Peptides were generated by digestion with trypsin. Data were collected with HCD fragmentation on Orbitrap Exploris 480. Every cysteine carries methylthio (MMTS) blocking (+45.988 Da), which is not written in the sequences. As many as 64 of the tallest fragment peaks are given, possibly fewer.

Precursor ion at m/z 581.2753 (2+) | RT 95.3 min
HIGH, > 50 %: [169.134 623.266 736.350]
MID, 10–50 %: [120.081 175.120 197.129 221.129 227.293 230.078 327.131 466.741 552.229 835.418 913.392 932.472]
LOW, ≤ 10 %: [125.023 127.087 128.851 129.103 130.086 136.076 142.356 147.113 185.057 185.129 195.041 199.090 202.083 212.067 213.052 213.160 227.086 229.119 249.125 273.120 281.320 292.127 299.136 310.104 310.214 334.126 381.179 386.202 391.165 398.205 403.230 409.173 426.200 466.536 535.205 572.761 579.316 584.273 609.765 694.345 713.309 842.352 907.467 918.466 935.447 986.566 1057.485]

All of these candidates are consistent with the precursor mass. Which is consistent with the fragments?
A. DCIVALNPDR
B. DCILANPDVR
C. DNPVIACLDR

DNPVIACLDR, listed as C. Matching the b and y ions to the spectrum gives 1 for A, 1 for B and 11 for C.

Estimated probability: 99%
Fragment annotation:
y1: 175.120
y3: 403.230
y4: 552.229
y5: 623.266
y6: 736.350
y7: 835.418
y8: 932.472
y8++: 466.741
b2: 230.078
b3: 327.131
b4: 426.200
y2-NH3: 273.120
y3-NH3: 386.202
y4-NH3: 535.205
b2-H2O: 212.067
b2-NH3: 213.052
b3-NH3: 310.104
b4-NH3: 409.173
a2: 202.083
a3: 299.136
a4: 398.205
p-NH3++: 572.761
internal PV-CO: 169.134
internal IA: 185.129
internal PV: 197.129
internal VI: 213.160
internal LD: 229.119
internal PVI: 310.214
internal IAC: 334.126